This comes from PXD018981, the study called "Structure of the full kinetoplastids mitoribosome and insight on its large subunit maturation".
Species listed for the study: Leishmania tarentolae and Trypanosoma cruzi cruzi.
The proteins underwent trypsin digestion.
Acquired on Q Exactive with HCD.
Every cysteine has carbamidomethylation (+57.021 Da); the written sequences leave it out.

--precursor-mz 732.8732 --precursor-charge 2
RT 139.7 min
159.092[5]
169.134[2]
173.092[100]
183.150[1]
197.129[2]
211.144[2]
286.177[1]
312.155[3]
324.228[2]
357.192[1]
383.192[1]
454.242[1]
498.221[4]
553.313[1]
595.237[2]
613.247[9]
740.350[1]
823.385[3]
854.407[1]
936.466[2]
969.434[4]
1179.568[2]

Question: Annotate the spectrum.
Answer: 173.092 = y2, 286.177 = y3, 357.192 = b3, 454.242 = b4, 553.313 = b5, 854.407 = b8, 969.434 = b9, 1179.568 = b11, 169.134 = int(PV-CO), 183.150 = int(PL-CO), 197.129 = int(PV), 211.144 = int(PL), 312.155 = int(PVD), 324.228 = int(PLI), 383.192 = int(PVDA), 498.221 = int(PVDAD), 613.247 = int(PVDADD), 159.092 = immonium W

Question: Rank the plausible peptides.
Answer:
1. LGWPVDADDPLIPG - 99%

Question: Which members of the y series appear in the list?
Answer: y2 and y3.

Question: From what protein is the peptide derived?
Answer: Pseudouridylate synthase RPUSD4, mitochondrial (LtaPh_0102800, A0A640K7I0, Leishmania tarentolae), residues 399 to 412.